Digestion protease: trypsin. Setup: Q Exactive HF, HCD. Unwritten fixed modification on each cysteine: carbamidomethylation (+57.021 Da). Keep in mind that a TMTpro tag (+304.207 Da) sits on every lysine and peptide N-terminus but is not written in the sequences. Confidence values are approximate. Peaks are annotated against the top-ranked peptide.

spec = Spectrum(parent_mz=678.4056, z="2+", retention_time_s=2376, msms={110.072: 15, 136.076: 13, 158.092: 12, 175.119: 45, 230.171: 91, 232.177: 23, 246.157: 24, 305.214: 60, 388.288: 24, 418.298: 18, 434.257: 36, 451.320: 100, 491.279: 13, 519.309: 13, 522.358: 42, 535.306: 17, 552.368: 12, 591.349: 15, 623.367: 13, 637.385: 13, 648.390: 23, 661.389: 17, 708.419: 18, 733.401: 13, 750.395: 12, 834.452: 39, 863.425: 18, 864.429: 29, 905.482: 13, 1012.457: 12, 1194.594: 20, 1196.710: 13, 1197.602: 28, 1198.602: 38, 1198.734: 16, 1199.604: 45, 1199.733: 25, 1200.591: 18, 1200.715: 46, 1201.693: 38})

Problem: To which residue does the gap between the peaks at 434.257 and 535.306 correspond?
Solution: The gap comes to 101.049. The residue that fits is threonine (T), residue mass 101.048.

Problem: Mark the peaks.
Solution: y1 451.320, y2 522.358, y3 637.385, y4 708.419, b1 434.257, b2 535.306, b3 648.390, b5 834.452, b6 905.482, tag ion 305.214

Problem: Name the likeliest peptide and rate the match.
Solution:
  ETIADAK (confident, 99%)

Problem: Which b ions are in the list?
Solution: b1, b2, b3, b5 and b6.

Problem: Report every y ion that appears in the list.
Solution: y1, y2, y3 and y4.

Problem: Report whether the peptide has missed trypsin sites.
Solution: Missed cleavages: none.

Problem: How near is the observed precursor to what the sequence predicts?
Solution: The calculated value is m/z 678.4049, and the resulting error is +1.0 ppm.